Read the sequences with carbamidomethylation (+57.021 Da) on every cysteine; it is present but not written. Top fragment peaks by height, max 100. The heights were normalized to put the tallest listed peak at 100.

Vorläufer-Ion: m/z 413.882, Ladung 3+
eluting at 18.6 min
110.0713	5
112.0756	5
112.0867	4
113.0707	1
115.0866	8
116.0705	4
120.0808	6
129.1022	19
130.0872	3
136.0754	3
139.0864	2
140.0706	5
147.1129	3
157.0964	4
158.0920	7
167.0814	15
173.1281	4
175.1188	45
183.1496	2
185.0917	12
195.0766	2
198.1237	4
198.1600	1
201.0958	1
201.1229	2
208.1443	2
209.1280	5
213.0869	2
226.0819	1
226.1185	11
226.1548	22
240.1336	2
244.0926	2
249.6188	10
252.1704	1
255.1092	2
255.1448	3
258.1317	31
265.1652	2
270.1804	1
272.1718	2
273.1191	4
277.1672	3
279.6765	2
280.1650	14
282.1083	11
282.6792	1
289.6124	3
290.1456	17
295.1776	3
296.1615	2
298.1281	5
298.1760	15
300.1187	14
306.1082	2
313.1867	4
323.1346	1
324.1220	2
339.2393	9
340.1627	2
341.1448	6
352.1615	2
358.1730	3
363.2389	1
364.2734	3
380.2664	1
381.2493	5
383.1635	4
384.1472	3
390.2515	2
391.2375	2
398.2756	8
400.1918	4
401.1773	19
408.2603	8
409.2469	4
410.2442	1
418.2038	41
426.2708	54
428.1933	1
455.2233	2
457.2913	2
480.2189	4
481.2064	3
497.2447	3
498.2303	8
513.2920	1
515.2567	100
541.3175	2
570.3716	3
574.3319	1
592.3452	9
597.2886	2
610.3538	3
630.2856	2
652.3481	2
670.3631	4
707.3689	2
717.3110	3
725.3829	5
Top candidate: KPSLPSDPQDR
Match confidence: 0.99
Molecular formula: C52H86N16O19; Matched intensity: 77%; Bonds covered: 9 of 10; Residues the ladder does not order: K1-P2
Fragment matches:
112.09  Imm-R-NH3
157.10  b3^2
158.09  y1-NH3
167.08  internal-PS-H2O
173.13  internal-SL-CO
175.12  y1
185.09  internal-PS
198.12  internal-PQ-CO
198.16  a2
201.12  internal-SL
208.14  b2-H2O
209.13  b2-NH3
213.09  internal-DP
226.12  internal-PQ
226.15  b2
244.09  internal-QD
249.62  y4-NH3^2
258.13  y4^2
273.12  y2-NH3
280.17  internal-PSL-H2O
282.11  internal-PSD-H2O
290.15  y2
295.18  b3-H2O
296.16  b3-NH3
298.18  internal-PSL
300.12  internal-PSD
313.19  b3
341.14  internal-DPQ
398.28  a4
400.19  y3-H2O
401.18  y3-NH3
408.26  b4-H2O
409.25  b4-NH3
418.20  y3
426.27  b4
455.22  y8-H2O^2
497.24  y4-H2O
498.23  y4-NH3
515.26  y4
592.35  b6-H2O
597.29  internal-PSLPSD
610.35  b6
630.29  y5
707.37  b7-H2O
717.31  y6
725.38  b7

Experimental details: Sample details: run type: standard. The method of fragmentation was HCD. These are synthetic peptides, not a digest.